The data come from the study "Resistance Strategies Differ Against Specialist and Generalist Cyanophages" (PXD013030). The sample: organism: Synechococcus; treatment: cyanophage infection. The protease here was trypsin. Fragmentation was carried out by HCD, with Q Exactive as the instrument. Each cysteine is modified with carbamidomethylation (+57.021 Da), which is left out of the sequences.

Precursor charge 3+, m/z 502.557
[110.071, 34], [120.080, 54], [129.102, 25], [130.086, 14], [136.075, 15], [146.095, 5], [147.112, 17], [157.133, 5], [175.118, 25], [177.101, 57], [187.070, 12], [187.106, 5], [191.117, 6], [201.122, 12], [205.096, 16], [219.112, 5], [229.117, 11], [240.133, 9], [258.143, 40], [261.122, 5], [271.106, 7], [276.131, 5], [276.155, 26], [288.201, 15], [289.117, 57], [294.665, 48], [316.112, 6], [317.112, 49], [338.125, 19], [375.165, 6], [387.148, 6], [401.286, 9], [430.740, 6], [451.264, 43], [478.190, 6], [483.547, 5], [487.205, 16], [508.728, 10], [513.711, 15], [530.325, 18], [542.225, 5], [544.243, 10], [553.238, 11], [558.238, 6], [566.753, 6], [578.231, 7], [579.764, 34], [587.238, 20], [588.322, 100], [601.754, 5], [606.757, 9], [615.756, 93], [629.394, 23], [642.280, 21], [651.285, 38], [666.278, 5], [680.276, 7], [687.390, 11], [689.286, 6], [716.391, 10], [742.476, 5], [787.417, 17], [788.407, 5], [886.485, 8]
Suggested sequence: GFAFVDLANAADEK + a calcium ion in place of two protons (+37.947 Da) (site open) (tentative)
Precursor neutral mass: 1504.649 Da
Ion assignments: y1 at 147.112; y2 at 276.155; y10++ at 542.225; y12++ at 651.285; y13+++ at 483.547; b2 at 205.096; b3 at 276.131; y1-H2O at 129.102; y1-NH3 at 130.086; y2-H2O at 258.143; y11-H2O++ at 606.757; y12-H2O++ at 642.280; a2 at 177.101; internal-ADE at 316.112; internal-AADE at 387.148; Imm-F at 120.080